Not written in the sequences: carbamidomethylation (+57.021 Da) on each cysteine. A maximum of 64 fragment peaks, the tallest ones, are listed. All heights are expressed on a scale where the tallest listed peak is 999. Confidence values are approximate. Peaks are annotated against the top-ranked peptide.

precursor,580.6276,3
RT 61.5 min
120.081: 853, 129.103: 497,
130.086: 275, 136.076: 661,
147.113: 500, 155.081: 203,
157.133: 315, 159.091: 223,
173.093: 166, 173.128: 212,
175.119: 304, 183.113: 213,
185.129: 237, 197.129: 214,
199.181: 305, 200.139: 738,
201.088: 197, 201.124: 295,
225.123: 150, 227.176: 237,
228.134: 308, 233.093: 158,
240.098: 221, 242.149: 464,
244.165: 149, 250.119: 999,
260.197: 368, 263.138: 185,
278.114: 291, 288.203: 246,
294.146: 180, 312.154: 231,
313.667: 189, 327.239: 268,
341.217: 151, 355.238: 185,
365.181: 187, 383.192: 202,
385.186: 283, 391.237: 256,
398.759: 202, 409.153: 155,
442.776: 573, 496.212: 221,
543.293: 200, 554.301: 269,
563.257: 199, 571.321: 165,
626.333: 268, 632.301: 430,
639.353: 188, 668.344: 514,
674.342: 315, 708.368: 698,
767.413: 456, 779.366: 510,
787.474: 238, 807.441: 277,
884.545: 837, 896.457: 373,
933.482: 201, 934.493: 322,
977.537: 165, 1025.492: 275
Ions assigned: 120.081: immonium F | 129.103: y1-H2O | 130.086: y1-NH3 | 136.076: immonium Y | 147.113: y1 | 225.123: b2-NH3 | 242.149: b2 | 260.197: y2 | 391.237: y3 | 409.153: int(NYM) | 543.293: b5 | 554.301: y4 | 626.333: b6-H2O | 668.344: y5 | 767.413: y6 | 896.457: y7 | 1025.492: y8
Candidate peptides:
- LQGPFTAEEVNYMLK, very high
Mods: none
Calculated monoisotopic mass: 1738.8600 Da
Error: +0.6 ppm
Share of listed intensity explained: 32%
Cleavages seen: 10 of 14
Neutral mass: 1738.861 Da
Order not shown by the fragments: L1-Q2, G3-F5, T6-A7

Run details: Material from Psylliodes chrysocephalus was analysed. Whole bodies of four females pooled, urea/thiourea extraction, chloroform/methanol precipitation, trypsin digestion in RapiGest, C18 StageTip cleanup; nano-LC reversed phase on Q Exactive HF, data-dependent top-10 HCD, label-free quantification in MaxQuant. Experimental condition: material: whole body, adult females (pool of 4). Protease for the digest: trypsin. Fragmentation mode: HCD.